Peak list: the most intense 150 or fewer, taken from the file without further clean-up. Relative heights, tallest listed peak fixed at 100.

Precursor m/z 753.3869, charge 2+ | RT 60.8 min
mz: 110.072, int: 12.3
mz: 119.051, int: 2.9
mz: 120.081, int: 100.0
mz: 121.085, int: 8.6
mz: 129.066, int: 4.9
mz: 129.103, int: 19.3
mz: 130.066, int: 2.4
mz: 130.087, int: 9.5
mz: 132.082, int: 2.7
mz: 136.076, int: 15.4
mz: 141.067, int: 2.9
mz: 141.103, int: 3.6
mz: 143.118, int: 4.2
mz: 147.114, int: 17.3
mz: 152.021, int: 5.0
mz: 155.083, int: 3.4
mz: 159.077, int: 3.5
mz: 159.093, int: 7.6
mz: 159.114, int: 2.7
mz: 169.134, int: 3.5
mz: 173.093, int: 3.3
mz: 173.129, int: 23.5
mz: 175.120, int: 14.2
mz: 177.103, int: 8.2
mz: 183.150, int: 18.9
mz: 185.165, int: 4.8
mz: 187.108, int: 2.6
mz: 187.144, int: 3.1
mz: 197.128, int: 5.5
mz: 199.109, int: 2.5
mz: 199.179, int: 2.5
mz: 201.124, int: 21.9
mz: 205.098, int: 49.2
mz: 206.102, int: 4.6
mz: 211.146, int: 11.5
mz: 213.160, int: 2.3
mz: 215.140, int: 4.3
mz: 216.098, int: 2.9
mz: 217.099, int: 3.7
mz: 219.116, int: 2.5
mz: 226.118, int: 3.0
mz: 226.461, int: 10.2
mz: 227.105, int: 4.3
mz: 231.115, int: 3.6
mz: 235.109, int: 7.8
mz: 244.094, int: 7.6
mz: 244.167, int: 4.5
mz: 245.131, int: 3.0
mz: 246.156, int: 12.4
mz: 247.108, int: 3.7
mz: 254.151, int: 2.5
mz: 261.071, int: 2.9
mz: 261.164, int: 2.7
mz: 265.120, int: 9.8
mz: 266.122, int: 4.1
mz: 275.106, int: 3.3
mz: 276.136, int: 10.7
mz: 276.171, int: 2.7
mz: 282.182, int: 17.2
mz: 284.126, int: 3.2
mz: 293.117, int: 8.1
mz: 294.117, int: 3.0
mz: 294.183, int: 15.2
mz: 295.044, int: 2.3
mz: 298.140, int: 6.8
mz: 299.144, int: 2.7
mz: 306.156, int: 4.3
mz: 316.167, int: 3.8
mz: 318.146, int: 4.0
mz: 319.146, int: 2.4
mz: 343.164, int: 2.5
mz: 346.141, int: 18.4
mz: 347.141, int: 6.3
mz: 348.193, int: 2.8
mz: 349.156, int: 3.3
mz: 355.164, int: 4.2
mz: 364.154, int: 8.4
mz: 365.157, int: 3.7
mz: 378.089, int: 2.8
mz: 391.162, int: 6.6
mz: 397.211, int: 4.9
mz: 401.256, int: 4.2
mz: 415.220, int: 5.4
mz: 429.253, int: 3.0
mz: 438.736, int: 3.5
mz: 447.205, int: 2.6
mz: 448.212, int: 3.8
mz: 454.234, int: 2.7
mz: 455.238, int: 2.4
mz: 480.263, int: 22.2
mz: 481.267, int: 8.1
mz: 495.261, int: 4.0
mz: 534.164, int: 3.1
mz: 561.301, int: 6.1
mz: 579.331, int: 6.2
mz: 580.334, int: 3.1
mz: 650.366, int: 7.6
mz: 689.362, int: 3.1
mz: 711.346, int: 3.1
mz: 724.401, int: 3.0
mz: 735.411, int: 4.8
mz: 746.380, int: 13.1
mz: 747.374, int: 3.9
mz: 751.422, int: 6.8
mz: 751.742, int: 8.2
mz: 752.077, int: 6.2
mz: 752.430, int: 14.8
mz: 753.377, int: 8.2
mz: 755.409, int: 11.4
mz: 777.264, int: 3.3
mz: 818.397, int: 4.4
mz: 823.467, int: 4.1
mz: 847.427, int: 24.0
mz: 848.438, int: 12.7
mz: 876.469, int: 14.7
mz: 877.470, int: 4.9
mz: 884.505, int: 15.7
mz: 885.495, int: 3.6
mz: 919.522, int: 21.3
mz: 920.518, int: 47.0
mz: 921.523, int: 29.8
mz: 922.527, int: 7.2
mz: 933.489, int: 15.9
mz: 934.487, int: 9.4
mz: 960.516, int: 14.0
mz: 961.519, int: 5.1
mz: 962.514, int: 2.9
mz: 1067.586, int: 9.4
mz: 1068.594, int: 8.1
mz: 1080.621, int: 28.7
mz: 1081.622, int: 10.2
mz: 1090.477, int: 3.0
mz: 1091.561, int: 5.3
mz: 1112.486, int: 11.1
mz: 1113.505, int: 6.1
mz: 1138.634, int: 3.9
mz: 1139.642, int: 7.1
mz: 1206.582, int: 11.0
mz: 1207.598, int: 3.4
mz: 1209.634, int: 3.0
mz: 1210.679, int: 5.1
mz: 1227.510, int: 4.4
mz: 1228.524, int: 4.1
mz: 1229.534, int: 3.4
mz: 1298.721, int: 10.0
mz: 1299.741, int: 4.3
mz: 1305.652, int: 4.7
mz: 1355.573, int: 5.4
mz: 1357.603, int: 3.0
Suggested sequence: TVVDMITGQLSDAR, 99%
Modified residues: none | Mass error: +2.5 ppm | Intensity explained: 16% | Backbone bonds with an ion: 11 of 13 | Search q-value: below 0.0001 | Precursor neutral mass: 1504.759 Da | Order taken from the database: T1-V2, S11-D12
Interpreted peaks:
a2+: 173.129
y1+: 175.120
b2+: 201.124
y2+: 246.156
b3-H2O+: 282.182
b4-H2O+: 397.211
b4+: 415.220
y4+: 448.212
y5+: 561.301
y6+: 689.362
y7+: 746.380
y8+: 847.427
y9+: 960.516
y9+ iso1: 961.519
y9+ iso2: 962.514
y10+: 1091.561
y11+: 1206.582
y12+: 1305.652

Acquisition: The digest was prepared with trypsin. The peptide ions were fragmented by HCD.